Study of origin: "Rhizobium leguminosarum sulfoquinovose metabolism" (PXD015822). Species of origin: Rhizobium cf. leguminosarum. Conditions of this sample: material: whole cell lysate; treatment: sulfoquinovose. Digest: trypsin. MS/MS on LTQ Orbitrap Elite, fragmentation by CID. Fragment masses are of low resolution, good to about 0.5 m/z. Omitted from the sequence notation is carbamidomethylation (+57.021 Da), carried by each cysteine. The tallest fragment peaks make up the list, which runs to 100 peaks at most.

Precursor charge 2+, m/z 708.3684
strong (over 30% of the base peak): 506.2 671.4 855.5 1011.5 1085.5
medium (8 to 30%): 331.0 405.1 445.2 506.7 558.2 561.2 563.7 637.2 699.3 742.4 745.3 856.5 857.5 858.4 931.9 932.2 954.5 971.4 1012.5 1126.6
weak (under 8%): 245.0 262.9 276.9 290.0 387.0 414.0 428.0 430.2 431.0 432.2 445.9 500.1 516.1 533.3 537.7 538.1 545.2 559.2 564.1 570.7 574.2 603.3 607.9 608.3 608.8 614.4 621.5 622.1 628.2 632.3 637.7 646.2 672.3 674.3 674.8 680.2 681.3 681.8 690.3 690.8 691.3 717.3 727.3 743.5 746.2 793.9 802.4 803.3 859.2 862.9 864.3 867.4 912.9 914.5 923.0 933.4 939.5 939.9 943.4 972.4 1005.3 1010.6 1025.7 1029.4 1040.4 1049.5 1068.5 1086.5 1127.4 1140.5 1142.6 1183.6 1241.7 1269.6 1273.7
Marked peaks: y(3) +PSK 331.0; y(4) +N 445.2; y(5) +L 558.2; y(6) +I 671.4; y(7) +W 857.5; y(8) +G 914.5; y(9) +P 1011.5; y(9)²⁺ 506.2; y(10) +D 1126.6; y(10)²⁺ 563.7; y(11)²⁺ +F 637.2; b(3) +AAF 290.0; b(4) +D 405.1; b(7) +PGW 745.3; b(8) +I 858.4; b(9) +L 971.4; b(10) +N 1085.5; b(12) +PS 1269.6; b(4)-H2O 387.0; b(7)-H2O 727.3; b(10)-NH3 1068.5; a(7) 717.3; prec-H2O²⁺ 699.3; y(6)+i 672.3; b(7)+i 746.2; b(8)+i 859.2; b(9)+i 972.4; y(9)+i 1012.5; b(10)+i 1086.5; y(10)+i 1127.4
First choice: AAFDPGWILNPSK (50%); or AAFDPGWLLNPSK (50%)
Observed mass: 1414.722 Da